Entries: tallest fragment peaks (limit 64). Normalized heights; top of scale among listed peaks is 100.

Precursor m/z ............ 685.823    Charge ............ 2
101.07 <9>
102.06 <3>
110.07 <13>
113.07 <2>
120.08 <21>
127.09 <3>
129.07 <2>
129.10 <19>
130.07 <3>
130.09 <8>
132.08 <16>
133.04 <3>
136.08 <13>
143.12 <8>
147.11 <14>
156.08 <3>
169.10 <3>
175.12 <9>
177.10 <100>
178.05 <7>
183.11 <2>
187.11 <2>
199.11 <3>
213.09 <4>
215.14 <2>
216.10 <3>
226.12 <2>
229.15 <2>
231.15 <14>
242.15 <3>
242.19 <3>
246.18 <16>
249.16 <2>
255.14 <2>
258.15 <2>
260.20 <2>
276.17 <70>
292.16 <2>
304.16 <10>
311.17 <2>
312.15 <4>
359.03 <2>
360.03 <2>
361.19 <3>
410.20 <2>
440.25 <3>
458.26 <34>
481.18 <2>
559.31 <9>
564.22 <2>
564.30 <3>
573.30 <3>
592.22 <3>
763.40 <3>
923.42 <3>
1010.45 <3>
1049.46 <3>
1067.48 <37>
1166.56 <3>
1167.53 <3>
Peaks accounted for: [(147.11, "y1 +K"), (246.18, "y2 +V"), (458.26, "y4 +PD"), (559.31, "y5 +T"), (763.40, "y7 +GF"), (923.42, "y8 +C(+57.02)"), (1067.48, "y10 +GS"), (1166.56, "y11 +V"), (304.16, "b2 +(+57.02)-FV"), (361.19, "b3 +G"), (129.10, "y1-H2O"), (130.09, "y1-NH3"), (229.15, "y2-NH3"), (440.25, "y4-H2O"), (1049.46, "y10-H2O"), (177.10, "a1"), (276.17, "a2"), (199.11, "TP internal"), (213.09, "PD internal"), (312.15, "PDV internal"), (120.08, "imm. F"), (133.04, "imm. C(cam)")]
Putative IDs:
1. (+57.02)-FVGSC(+57.02)GFTPDVK (85%)
Mods: carbamidomethylation on the N-terminus and carbamidomethylation on C5
Theoretical neutral mass: 1369.6336 Da
Explained intensity: 69%
Species: Mus musculus
Order not fixed by the main ion series: G6-F7, P9-D10

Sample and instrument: Derived from Mus musculus. Experimental condition: material: intestinal crypt protein extract; treatment: circDmbt1 RNA probe pull-down; extract: biotin RNA probe pull-down eluate. Enzyme used for proteolysis: trypsin. Fragmentation: HCD; instrument: Q Exactive.